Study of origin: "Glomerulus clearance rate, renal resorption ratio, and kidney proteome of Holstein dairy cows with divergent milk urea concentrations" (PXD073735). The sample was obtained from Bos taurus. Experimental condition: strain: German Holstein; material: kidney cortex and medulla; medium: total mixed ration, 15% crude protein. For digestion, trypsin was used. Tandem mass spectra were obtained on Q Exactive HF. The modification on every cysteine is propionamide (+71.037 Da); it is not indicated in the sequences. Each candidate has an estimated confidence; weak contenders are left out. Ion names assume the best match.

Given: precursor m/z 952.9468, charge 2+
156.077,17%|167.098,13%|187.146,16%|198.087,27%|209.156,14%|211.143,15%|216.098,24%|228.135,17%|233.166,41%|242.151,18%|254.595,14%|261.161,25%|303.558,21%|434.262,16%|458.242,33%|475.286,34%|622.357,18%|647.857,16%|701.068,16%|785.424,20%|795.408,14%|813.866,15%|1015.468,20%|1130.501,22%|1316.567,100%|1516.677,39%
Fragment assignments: y(11) 1316.567, a(2) 233.166, y(13) 1516.677, y(4) 475.286, b(4)-H2O 458.242, int. QS-H2O 198.087, b(2) 261.161, int. QS 216.098, y(9) 1130.501, y(6) 785.424, y(8) 1015.468, y(5) 622.357, int. LQ 242.151, int. NL 228.135, y(14)-H2O^2 813.866
Candidate: FLQSIGEDDDYFNLTK (99%)
Theoretical neutral mass: 1903.8840 Da | Error: -2.6 ppm | Intensity explained: 73% | Bonds covered: 8 of 15 | Protein: Serine/threonine-protein phosphatase CPPED1 (CPPED1, Q58DC0) | Protein's organism: Bos taurus | Peptide ends: one end was not made by the enzyme | Residues whose order the peaks leave open: F1-L2, S4-I5, G6-E7, N13-K16